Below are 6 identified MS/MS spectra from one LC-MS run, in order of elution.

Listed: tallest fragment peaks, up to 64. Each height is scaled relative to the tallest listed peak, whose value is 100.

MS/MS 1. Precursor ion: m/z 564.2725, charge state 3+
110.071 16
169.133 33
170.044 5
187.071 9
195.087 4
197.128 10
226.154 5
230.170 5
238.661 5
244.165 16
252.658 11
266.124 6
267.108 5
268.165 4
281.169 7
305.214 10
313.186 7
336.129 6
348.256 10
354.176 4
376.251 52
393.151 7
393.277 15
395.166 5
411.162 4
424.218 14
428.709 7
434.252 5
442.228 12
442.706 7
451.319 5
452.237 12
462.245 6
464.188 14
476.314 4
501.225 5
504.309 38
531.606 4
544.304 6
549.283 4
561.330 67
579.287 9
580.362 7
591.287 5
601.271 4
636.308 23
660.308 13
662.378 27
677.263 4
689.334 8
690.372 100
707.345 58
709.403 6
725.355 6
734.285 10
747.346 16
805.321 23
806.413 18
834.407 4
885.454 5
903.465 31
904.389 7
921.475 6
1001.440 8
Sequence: (tmtpro)-M(ox)S(ph)DAQGSYK(tmtpro)
Posterior probability: 0.85
Alternative assignments: none
Formula: C56[13C]14H114N13[15N]4O26PS
Calculated monoisotopic mass: 1689.7930 Da
Intensity explained: 15%
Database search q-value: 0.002
Fragment assignments:
- 707.345: b_4-H3PO4
- 636.308: b_3-H3PO4
- 805.321: b_4
- 734.285: b_3
- 305.214: cleaved tag
- 451.319: y_1
- 531.606: precursor-H3PO4³⁺

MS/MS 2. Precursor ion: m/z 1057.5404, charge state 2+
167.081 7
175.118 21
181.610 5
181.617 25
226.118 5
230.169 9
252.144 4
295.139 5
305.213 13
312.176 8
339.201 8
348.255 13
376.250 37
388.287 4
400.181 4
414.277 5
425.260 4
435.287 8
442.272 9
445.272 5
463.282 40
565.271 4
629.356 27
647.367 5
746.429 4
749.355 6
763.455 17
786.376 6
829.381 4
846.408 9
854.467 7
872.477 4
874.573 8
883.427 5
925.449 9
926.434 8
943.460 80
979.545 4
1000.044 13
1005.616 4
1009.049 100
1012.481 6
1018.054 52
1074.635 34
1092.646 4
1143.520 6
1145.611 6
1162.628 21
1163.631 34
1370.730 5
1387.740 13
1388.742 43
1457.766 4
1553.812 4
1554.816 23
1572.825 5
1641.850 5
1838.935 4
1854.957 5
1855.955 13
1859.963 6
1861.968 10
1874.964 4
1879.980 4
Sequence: (tmtpro)-ASPS(ph)PQPSSQPLQIHR
Posterior probability: 0.99
Alternative assignments: none
Formula: C82[13C]7H146N25[15N]2O30P
Calculated monoisotopic mass: 2113.0642 Da
Intensity explained: 30%
Fragment assignments:
- 463.282: b_2
- 376.250: b_1
- 629.356: b_4-H3PO4
- 1162.628: y_10
- 175.118: y_1
- 763.455: y_6
- 1387.740: y_12
- 305.213: cleaved tag
- 348.255: a_1
- 312.176: y_2
- 435.287: a_2
- 339.201: internal QPL
- 854.467: b_6-H3PO4
- 1145.611: y_10-NH3
- 445.272: b_2-H2O
- 425.260: y_3
- 746.429: y_6-NH3
- 400.181: internal QPSS
- 1553.812: y_14-H3PO4

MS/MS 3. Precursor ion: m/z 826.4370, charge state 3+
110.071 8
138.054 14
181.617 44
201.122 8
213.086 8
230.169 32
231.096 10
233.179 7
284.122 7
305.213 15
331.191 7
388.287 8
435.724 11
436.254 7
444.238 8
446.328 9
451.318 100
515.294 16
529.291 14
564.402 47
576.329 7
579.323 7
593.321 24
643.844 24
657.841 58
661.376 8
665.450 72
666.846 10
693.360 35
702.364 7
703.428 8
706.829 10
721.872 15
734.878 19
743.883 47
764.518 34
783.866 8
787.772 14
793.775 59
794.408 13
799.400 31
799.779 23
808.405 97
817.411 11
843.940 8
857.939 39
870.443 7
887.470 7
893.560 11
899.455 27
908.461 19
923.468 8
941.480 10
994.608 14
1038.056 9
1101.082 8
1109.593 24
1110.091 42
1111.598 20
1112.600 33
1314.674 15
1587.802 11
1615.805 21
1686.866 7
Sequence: (tmtpro)-MS(ph)RPEAVQEATEVTLK(tmtpro)
Posterior probability: 0.99
Alternative assignments: none
Formula: C91[13C]14H180N23[15N]4O36PS
Calculated monoisotopic mass: 2476.2894 Da
Intensity explained: 59%
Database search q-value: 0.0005
Fragment assignments:
- 451.318: y_1
- 808.405: b_12-H3PO4²⁺
- 665.450: y_3
- 793.775: precursor-H3PO4³⁺
- 657.841: b_9-H3PO4²⁺
- 743.883: b_11-H3PO4²⁺
- 564.402: y_2
- 857.939: b_13-H3PO4²⁺
- 693.360: b_10-H3PO4²⁺
- 764.518: y_4
- 593.321: b_8-H3PO4²⁺
- 1615.805: b_12-H3PO4
- 908.461: b_14-H3PO4²⁺
- 305.213: cleaved tag
- 1314.674: b_9-H3PO4
- 994.608: y_6
- 529.291: b_7-H3PO4²⁺
- 893.560: y_5
- 706.829: b_9²⁺
- 231.096: internal TE
- 201.122: internal VT
- 444.238: b_5-H3PO4²⁺
- 661.376: b_3-H3PO4
- 783.866: b_11-H2O²⁺
- 213.086: internal TE-H2O
- 436.254: b_1
- 331.191: b_3-H3PO4²⁺
- 887.470: b_5-H3PO4

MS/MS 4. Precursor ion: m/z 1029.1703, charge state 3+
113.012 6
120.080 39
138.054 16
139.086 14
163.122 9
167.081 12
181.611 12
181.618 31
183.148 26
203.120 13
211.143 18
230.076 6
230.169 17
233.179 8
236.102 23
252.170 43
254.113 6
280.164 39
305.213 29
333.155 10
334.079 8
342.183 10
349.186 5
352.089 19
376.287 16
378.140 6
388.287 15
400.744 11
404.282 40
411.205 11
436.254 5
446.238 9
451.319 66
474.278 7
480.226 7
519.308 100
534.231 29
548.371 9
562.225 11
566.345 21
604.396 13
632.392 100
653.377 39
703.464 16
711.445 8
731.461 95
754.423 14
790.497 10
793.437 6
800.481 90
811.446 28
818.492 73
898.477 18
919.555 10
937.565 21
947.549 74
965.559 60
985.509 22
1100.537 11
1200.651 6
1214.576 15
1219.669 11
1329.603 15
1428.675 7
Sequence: (tmtpro)-VDLVSFPSS(ph)PIMVDNDSSGTSDK(tmtpro)
Posterior probability: 0.85
Alternative assignments: (tmtpro)-VDLVSFPS(ph)SPIMVDNDSSGTSDK(tmtpro), probability 0.15
The site of the modification is ambiguous.
Formula: C117[13C]14H212N27[15N]4O49PS
Calculated monoisotopic mass: 3084.4860 Da
Intensity explained: 74%
Fragment assignments, assuming the first:
- 632.392: b_3
- 519.308: b_2
- 731.461: b_4
- 800.481: b_5-H2O
- 947.549: b_6-H2O
- 818.492: b_5
- 451.319: y_1
- 965.559: b_6
- 404.282: b_1
- 120.080: imm. F
- 653.377: y_3
- 305.213: cleaved tag
- 811.446: y_5
- 183.148: internal PI-CO
- 985.509: y_7
- 566.345: y_2
- 937.565: a_6
- 352.089: internal PSS(ph)
- 211.143: internal PI
- 898.477: y_6
- 376.287: a_1
- 703.464: a_4
- 1329.603: y_10
- 1214.576: y_9
- 754.423: y_4
- 604.396: a_3
- 1100.537: y_8
- 562.225: internal PSS(ph)PI
- 790.497: a_5
- 342.183: internal PIM
- 334.079: internal PSS(ph)-H2O
- 1428.675: y_11
- 378.140: internal S(ph)PI
- 793.437: y_5-H2O
- 230.076: internal DN

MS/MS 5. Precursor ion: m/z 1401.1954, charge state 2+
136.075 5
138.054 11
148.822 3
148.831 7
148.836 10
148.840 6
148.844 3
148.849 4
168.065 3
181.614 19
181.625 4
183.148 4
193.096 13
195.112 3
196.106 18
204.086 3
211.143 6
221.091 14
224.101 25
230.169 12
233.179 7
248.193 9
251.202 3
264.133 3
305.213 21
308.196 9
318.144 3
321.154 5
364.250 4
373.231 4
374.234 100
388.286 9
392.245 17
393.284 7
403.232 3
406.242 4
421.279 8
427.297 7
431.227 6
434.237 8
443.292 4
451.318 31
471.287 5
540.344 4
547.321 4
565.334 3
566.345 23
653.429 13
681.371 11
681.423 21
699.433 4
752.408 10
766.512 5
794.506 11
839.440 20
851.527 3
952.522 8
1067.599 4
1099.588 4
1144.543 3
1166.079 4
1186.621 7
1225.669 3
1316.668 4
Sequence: (tmtpro)-S(ph)PPLIGSESAYESFLSADDK(tmtpro)
Posterior probability: 0.98
Alternative assignments: none
Formula: C109[13C]14H192N23[15N]4O44P
Calculated monoisotopic mass: 2800.3705 Da
Intensity explained: 33%
Fragment assignments:
- 451.318: y_1
- 566.345: y_2
- 305.213: cleaved tag
- 681.423: b_4-H3PO4
- 839.440: y_5
- 681.371: y_3
- 794.506: b_5-H3PO4
- 752.408: y_4
- 308.196: internal PPL
- 952.522: y_6
- 421.279: internal PPLI
- 1186.621: y_8
- 471.287: b_2-H3PO4
- 136.075: imm. Y
- 1099.588: y_7
- 1067.599: b_8-H3PO4
- 851.527: b_6-H3PO4
- 1225.669: b_10-H3PO4
- 565.334: internal PPLIGS

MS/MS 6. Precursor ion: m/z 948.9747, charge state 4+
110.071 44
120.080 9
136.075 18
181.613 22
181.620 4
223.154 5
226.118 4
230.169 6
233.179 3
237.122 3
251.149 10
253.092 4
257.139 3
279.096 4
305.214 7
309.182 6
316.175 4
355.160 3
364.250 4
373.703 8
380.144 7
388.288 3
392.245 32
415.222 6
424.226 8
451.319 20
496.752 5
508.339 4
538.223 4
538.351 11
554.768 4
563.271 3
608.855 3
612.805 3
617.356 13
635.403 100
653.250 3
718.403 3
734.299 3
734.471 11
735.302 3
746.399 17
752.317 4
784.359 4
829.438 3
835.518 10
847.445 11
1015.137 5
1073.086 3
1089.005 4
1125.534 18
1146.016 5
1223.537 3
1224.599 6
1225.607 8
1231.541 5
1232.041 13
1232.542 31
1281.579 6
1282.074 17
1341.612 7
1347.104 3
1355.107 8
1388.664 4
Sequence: (tmtpro)-SPQETYDVYC(cam)YVDHLDGDVFHLTVPSK(tmtpro)
Posterior probability: 0.90
Alternative assignments: none
Formula: C159[13C]14H256N36[15N]4O53S
Calculated monoisotopic mass: 3791.8638 Da
Intensity explained: 70%
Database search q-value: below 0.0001
Fragment assignments:
- 635.403: y_3
- 110.071: imm. H
- 392.245: b_1
- 1232.542: b_18²⁺ iso2
- 451.319: y_1
- 1125.534: b_7
- 136.075: imm. Y
- 746.399: b_4
- 617.356: b_3
- 1232.041: b_18²⁺ iso1
- 538.351: y_2
- 847.445: b_5
- 734.471: y_4
- 835.518: y_5
- 251.149: internal HL
- 120.080: imm. F
- 1225.607: b_8 iso1
- 305.214: cleaved tag
- 380.144: internal TYD
- 1224.599: b_8
- 1231.541: b_18²⁺
- 223.154: internal HL-CO
- 226.118: internal PQ
- 253.092: internal DH
- 364.250: a_1
- 279.096: internal YD
- 734.299: internal PQETYD
- 355.160: internal PQE
- 829.438: b_5-H2O
- 718.403: a_4

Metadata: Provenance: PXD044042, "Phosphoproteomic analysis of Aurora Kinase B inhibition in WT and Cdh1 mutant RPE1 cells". Derived from Homo sapiens. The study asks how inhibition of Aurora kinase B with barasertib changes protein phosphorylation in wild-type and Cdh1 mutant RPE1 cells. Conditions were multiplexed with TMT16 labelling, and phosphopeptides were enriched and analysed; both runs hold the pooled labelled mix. Sample details: strain: RPE1; material: cells; tmt mix: wild type and Cdh1 mutant, barasertib and untreated. The protease here was trypsin. Fragment spectra were generated by HCD and measured on Orbitrap Eclipse.